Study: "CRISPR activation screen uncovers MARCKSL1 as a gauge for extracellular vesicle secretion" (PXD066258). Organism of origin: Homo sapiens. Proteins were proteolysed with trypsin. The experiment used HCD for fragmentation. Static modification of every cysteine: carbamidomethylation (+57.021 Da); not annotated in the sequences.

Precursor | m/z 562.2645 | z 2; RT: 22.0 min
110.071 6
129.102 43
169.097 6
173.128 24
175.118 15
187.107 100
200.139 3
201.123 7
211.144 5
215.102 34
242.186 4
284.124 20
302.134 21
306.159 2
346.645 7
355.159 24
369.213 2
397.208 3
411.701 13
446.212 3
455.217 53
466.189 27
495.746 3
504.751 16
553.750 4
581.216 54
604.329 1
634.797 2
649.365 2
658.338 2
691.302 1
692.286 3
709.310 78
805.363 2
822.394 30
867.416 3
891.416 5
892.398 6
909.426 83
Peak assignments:
mz,ion
175.118,y1 +R
306.159,y2 +M
466.189,y3 +C
581.216,y4 +D
709.310,y5 +K
355.159,y5^2+
822.394,y6 +L
411.701,y6^2+
909.426,y7 +S
455.217,y7^2+
504.751,y8^2+ +V
215.102,b2 +DV
302.134,b3 +S
658.338,b6 +LKD
691.302,y5-H2O
692.286,y5-NH3
346.645,y5-NH3^2+
805.363,y6-NH3
891.416,y7-H2O
892.398,y7-NH3
446.212,y7-H2O^2+
495.746,y8-H2O^2+
284.124,b3-H2O
397.208,b4-H2O
187.107,a2
553.750,p-NH3^2+
173.128,int. SL-CO
201.123,int. SL
242.186,int. LK
Suggested sequence: DVSLKDCMR, probability 0.99
Modifications: only the fixed ones; Calculated monoisotopic mass: 1122.5162 Da; Mass error: -1.5 ppm; Matched intensity: 90%; Backbone bonds with an ion: 8 of 8; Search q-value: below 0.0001; Protein's organism: Homo sapiens; Precursor neutral mass: 1122.514 Da; Order not shown by the fragments: none